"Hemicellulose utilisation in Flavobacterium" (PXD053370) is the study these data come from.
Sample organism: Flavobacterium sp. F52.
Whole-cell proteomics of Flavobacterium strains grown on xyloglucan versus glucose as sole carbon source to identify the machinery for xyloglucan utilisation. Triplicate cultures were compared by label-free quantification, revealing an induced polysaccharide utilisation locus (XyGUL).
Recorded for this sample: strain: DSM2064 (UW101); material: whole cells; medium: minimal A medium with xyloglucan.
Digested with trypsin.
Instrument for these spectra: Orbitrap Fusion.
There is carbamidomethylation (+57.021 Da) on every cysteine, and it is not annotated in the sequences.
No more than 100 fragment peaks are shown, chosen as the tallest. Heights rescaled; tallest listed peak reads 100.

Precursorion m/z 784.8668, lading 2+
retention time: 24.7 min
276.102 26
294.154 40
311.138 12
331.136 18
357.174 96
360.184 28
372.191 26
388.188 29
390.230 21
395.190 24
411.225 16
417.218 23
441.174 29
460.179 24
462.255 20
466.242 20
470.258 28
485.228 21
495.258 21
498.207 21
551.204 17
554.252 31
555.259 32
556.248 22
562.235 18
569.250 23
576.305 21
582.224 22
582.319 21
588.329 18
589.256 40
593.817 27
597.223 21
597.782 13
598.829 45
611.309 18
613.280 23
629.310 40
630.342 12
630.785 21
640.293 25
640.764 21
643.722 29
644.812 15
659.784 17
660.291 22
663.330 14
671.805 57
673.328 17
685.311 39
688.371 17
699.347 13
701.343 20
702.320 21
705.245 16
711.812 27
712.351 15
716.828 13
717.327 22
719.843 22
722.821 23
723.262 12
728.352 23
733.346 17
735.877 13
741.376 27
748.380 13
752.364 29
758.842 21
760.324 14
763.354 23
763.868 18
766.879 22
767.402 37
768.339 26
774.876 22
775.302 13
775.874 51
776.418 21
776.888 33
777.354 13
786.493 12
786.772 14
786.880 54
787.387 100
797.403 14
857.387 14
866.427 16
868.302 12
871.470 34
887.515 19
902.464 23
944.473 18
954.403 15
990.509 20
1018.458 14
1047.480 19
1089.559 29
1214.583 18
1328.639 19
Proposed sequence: NIELSDNTLQM(+15.99)M(+15.99)K
Probability correct: 90%
Modifications: oxidation on M11 and oxidation on M12
Formula: C63H109N17O25S2
Calculated monoisotopic mass: 1567.7222 Da
Mass error: -2.0 ppm
Intensity explained: 12%
Bond coverage: 4 of 12
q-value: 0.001
Order not fixed by the main ion series: N1-E3, S5-L9, Q10-M11, M12-K13
Annotated peaks: 294.154 = y2, 569.250 = y4, 357.174 = b3, 470.258 = b4, 498.207 = y8-NH3²⁺, 597.782 = y10-H2O²⁺, 768.339 = b7-H2O, 775.874 = precursor-H2O²⁺